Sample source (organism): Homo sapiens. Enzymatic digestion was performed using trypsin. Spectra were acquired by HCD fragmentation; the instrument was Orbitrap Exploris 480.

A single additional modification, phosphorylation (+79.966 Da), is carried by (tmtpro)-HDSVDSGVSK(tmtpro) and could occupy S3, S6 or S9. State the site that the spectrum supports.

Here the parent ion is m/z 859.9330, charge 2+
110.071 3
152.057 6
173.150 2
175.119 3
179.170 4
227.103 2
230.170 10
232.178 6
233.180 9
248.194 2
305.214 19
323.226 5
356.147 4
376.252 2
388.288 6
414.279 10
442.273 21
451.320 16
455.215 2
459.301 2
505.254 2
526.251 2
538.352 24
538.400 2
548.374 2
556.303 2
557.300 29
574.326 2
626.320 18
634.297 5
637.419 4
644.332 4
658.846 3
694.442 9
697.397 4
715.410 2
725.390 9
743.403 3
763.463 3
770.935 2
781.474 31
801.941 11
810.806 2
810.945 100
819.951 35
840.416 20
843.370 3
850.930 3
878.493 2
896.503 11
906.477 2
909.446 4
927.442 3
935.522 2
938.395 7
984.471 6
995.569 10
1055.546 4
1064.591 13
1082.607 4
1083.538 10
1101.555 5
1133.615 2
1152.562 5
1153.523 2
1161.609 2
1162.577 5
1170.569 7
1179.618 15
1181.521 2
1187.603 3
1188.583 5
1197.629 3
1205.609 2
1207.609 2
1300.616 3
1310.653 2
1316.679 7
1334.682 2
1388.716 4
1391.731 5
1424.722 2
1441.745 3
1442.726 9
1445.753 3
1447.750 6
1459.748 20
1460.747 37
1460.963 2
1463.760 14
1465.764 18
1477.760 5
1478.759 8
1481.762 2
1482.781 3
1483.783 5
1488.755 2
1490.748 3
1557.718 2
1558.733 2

Evidence: y(5) at 781.474, y(6) at 896.503 and y(7) at 995.569. Fits S3. Does not fit S6. What is seen for y(2) at 538.352, y(5) at 781.474 and y(6) at 896.503 fits S3 and does not fit S9. The answer is S3, corresponding to (tmtpro)-HDS(ph)VDSGVSK(tmtpro).

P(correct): 99%
Ion assignments: {"810.945": "prec-H3PO4^2", "781.474": "y(5)", "557.300": "b(2)", "538.352": "y(2)", "442.273": "b(1)", "840.416": "b(5)-H3PO4", "305.214": "intact tag", "626.320": "b(3)-H3PO4", "451.320": "y(1)", "1179.618": "y(9)-H3PO4", "1064.591": "y(8)-H3PO4", "896.503": "y(6)", "1083.538": "b(8)-H3PO4", "414.279": "a(1)", "995.569": "y(7)", "694.442": "y(4)", "725.390": "b(4)-H3PO4", "938.395": "b(5)", "1170.569": "b(9)-H3PO4", "984.471": "b(7)-H3PO4", "1162.577": "y(8)", "637.419": "y(3)", "763.463": "y(5)-H2O", "110.071": "H immonium", "927.442": "b(6)-H3PO4", "850.930": "prec-H2O^2", "878.493": "y(6)-H2O", "1153.523": "a(8)", "1181.521": "b(8)"}